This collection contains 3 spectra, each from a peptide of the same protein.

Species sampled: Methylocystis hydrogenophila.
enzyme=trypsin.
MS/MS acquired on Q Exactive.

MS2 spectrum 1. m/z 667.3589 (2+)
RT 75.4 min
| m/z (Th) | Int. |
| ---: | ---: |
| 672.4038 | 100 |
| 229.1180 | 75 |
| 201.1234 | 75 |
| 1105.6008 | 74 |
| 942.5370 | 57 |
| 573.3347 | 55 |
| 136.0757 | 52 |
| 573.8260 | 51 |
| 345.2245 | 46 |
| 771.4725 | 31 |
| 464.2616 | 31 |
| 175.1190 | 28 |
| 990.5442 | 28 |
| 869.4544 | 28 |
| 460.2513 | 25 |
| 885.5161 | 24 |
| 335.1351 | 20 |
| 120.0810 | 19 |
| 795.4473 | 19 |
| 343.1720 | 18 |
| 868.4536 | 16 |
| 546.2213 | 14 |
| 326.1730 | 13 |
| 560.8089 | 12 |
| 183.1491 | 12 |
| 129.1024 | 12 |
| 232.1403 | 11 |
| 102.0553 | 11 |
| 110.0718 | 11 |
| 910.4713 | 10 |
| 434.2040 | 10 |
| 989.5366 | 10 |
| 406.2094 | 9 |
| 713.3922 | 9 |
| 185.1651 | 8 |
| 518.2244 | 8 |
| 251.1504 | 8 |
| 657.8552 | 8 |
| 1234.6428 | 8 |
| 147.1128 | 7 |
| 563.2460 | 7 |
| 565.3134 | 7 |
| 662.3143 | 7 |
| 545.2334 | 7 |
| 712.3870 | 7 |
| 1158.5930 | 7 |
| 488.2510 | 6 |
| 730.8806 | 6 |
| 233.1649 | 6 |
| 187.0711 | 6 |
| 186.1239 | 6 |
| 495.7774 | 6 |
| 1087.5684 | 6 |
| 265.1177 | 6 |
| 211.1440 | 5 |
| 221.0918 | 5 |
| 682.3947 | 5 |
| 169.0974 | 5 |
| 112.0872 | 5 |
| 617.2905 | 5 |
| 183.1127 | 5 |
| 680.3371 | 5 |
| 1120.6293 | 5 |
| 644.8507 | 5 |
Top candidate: VEYGNVVIDLGR
How sure: secure
Matched peaks: {"102.0553": "Imm-E", "112.0872": "Imm-R-NH3", "136.0757": "Imm-Y", "175.1190": "y1+", "201.1234": "a2+", "221.0918": "YG internal", "229.1180": "b2+", "232.1403": "y2+", "335.1351": "YGN internal", "345.2245": "y3+", "434.2040": "YGNV internal", "460.2513": "y4+", "545.2334": "b5-H2O+", "546.2213": "b5-NH3+", "563.2460": "b5+", "573.3347": "y5+", "662.3143": "b6+", "672.4038": "y6+", "771.4725": "y7+", "885.5161": "y8+", "942.5370": "y9+", "1105.6008": "y10+", "1234.6428": "y11+"}

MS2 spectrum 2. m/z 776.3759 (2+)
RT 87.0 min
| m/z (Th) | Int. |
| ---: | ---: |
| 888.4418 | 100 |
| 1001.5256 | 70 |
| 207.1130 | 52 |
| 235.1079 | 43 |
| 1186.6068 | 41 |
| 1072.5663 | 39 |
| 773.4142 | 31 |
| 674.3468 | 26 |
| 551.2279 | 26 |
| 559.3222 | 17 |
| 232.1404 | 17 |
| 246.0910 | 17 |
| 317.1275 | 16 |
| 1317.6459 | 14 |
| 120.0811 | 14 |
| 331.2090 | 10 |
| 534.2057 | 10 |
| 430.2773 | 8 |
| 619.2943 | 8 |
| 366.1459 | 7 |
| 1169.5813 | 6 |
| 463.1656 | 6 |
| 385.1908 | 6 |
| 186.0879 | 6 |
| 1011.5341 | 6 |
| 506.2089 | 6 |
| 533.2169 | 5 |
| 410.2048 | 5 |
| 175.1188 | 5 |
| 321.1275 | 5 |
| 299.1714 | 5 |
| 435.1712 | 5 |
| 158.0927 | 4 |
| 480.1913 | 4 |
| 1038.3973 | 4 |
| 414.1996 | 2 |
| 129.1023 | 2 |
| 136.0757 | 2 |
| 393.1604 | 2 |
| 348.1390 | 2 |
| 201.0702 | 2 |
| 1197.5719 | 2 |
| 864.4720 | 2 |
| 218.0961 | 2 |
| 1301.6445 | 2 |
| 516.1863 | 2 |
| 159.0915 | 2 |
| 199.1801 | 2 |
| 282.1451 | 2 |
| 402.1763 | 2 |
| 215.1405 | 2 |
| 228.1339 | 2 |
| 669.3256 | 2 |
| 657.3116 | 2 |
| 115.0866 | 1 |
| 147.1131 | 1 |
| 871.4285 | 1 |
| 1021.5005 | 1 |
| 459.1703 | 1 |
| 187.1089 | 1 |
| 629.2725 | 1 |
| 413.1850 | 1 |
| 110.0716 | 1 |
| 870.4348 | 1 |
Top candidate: SFMNAIDVDEVVGR
How sure: secure
Matched peaks: {"120.0811": "Imm-F", "158.0927": "y1-NH3+", "175.1188": "y1+", "186.0879": "NA internal", "207.1130": "a2+", "218.0961": "MN-CO internal", "232.1404": "y2+", "235.1079": "b2+", "246.0910": "MN internal", "299.1714": "NAI internal", "317.1275": "MNA internal", "331.2090": "y3+", "348.1390": "b3-H2O+", "366.1459": "b3+", "393.1604": "FMN internal", "414.1996": "NAID internal", "430.2773": "y4+", "459.1703": "DVDE internal", "463.1656": "b4-NH3+", "480.1913": "b4+", "533.2169": "b5-H2O+", "534.2057": "b5-NH3+", "551.2279": "b5+", "559.3222": "y5+", "674.3468": "y6+", "773.4142": "y7+", "870.4348": "y8-H2O+", "888.4418": "y8+", "1001.5256": "y9+", "1072.5663": "y10+", "1169.5813": "y11-NH3+", "1186.6068": "y11+", "1317.6459": "y12+"}

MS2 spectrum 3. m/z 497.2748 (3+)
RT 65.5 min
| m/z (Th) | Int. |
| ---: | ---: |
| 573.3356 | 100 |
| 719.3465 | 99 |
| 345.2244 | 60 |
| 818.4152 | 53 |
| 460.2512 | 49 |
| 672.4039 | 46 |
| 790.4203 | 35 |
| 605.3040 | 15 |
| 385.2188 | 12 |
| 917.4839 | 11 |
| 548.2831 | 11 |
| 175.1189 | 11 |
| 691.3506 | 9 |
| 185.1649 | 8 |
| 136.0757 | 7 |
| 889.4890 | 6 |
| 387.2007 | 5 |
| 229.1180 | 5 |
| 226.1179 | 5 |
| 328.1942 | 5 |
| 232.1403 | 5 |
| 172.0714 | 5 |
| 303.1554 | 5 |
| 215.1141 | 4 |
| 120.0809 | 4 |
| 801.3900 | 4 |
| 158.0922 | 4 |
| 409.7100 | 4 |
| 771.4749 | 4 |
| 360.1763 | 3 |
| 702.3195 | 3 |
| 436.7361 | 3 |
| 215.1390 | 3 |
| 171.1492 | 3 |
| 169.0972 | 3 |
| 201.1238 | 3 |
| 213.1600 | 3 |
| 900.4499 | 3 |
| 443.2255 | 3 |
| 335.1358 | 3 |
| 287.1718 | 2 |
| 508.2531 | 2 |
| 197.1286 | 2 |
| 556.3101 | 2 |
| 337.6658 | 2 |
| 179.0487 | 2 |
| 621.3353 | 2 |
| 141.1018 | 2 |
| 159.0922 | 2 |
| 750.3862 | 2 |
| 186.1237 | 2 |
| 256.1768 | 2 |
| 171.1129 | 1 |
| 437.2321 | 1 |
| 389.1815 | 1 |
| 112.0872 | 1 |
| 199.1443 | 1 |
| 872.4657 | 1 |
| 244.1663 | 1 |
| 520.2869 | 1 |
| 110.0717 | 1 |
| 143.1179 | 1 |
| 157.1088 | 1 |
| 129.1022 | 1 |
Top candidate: RVEYGNVVIDLGR
How sure: secure
Matched peaks: {"112.0872": "Imm-R-NH3", "120.0809": "b2-NH3++", "136.0757": "Imm-Y", "143.1179": "LG-CO internal", "157.1088": "y1-H2O+", "158.0922": "y1-NH3+", "171.1129": "LG internal", "171.1492": "VV-CO internal", "172.0714": "GN internal", "175.1189": "y1+", "185.1649": "VI-CO internal", "199.1443": "VV internal", "201.1238": "VE-CO internal", "213.1600": "VI internal", "215.1141": "y2-NH3+", "229.1180": "VE internal", "232.1403": "y2+", "256.1768": "b2+", "287.1718": "y5++", "303.1554": "b5++", "328.1942": "y3-NH3+", "335.1358": "YGN internal", "345.2244": "y3+", "360.1763": "b6++", "385.2188": "b3+", "409.7100": "b7++", "443.2255": "y4-NH3+", "460.2512": "y4+", "520.2869": "a4+", "548.2831": "b4+", "556.3101": "y5-NH3+", "573.3356": "y5+", "605.3040": "b5+", "621.3353": "b11-NH3++", "672.4039": "y6+", "691.3506": "a6+", "702.3195": "b6-NH3+", "719.3465": "b6+", "771.4749": "y7+", "790.4203": "a7+", "801.3900": "b7-NH3+", "818.4152": "b7+", "889.4890": "a8+", "900.4499": "b8-NH3+", "917.4839": "b8+"}

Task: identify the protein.
Transcription termination/antitermination protein NusA (nusA, A0ABX6EI30, Methylocystis rosea).

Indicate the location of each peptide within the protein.
RVEYGNVVIDLGR (149-161), VEYGNVVIDLGR (150-161), SFMNAIDVDEVVGR (362-375).

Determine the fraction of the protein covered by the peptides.
Residue count: 27 covered of 531 total (5%).